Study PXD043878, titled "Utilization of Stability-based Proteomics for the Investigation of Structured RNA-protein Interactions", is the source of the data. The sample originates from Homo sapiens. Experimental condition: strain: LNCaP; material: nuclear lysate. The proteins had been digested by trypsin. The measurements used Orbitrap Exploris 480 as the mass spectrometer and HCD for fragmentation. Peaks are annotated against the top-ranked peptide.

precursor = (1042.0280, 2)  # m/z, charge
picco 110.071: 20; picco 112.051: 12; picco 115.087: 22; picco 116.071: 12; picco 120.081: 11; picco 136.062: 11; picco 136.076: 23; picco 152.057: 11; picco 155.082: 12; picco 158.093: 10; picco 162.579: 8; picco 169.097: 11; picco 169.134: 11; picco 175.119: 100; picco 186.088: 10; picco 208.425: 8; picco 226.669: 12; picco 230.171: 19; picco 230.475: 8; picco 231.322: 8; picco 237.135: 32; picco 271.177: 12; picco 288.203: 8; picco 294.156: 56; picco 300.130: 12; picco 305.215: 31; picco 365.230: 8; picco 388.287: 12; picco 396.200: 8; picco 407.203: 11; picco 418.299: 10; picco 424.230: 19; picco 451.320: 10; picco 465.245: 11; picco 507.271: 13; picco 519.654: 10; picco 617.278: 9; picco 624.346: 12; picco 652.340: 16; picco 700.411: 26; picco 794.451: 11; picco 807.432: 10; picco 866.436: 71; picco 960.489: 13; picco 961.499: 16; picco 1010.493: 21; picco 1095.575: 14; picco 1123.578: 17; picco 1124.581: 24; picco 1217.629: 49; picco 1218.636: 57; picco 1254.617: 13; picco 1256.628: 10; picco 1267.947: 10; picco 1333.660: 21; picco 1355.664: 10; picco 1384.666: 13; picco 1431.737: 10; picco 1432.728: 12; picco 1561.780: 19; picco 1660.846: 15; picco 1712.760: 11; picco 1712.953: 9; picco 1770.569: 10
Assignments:
- y1-17, 158.093
- y1, 175.119
- y2-17, 271.177
- y2, 288.203
- internal GGGQ, 300.130
- b4-17, 407.203
- b4, 424.230
- a6, 624.346
- b6, 652.340
- y7, 700.411
- b8, 866.436
- y9, 960.489
- y9 M+1, 961.499
- b10, 1010.493
- a11, 1095.575
- b11, 1123.578
- y12, 1217.629
- y12 M+1, 1218.636
- b12, 1254.617
- y14, 1431.737
- y14 M+1, 1432.728
Peptide call: [Acetyl]-AGPRVEVDGSIMEGGGQILR [good, 90%]
Modifications: acetylation on the N-terminus | Formula: C87H147N27O30S | Calculated mass: 2082.0528 Da | Share of listed intensity explained: 46% | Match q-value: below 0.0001 | Protein: RNA 3'-terminal phosphate cyclase (RTCA, O00442) | Protein positions: 2-21 | Observed mass: 2082.041 Da